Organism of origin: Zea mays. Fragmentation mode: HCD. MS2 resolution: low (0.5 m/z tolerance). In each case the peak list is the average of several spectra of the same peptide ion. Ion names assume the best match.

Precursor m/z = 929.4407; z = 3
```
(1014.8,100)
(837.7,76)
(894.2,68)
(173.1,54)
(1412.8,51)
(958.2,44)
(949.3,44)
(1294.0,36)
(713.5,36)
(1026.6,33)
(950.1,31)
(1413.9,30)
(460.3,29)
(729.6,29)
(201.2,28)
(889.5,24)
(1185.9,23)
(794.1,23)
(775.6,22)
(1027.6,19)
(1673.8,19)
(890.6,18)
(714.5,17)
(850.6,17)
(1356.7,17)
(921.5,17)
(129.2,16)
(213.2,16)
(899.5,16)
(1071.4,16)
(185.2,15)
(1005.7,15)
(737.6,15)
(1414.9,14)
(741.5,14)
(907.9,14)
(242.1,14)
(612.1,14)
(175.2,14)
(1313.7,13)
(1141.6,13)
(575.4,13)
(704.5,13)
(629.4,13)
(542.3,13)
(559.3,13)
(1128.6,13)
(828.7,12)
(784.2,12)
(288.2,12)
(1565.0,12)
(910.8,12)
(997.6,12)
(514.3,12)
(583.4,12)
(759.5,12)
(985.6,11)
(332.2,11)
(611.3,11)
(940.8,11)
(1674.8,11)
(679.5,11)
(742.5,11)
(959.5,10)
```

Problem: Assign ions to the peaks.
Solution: 175.2 = y1+ +R | 460.3 = y4+ +LTA | 575.4 = y5+ +D | 704.5 = y6+ +E | 775.6 = y7+ +A | 889.5 = y8+ +N | 1026.6 = y9+ +H | 1141.6 = y10+ +D | 1356.7 = y12+ +SQ | 729.6 = y13++ +T | 794.1 = y14++ +E | 1673.8 = y15+ +S | 837.7 = y15++ | 894.2 = y16++ +L | 958.2 = y17++ +Q | 1014.8 = y18++ +L | 1071.4 = y19++ +L | 1185.9 = y21++ +DN | 1294.0 = y23++ +SE | 201.2 = b2+ +SL | 288.2 = b3+ +S | 949.3 = b17++ | 1005.7 = y18-H2O++ | 514.3 = b5-H2O+ | 629.4 = b6-NH3+ | 741.5 = b7-H2O+ | 940.8 = b17-H2O++ | 997.6 = b18-H2O++ | 173.1 = a2+ | 759.5 = b7+ or b14++ | 1027.6 = y9+ iso1 | 1674.8 = y15+ iso1

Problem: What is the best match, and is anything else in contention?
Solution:
- SLSEDNLLQLSETSQDHNAEDLTAR | 0.99

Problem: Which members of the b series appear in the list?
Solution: b2, b3 and b17.

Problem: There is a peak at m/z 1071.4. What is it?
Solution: It is y19++ at m/z 1071.4: the last 19 residues (LLQLSETSQDHNAEDLTAR), charge 2+.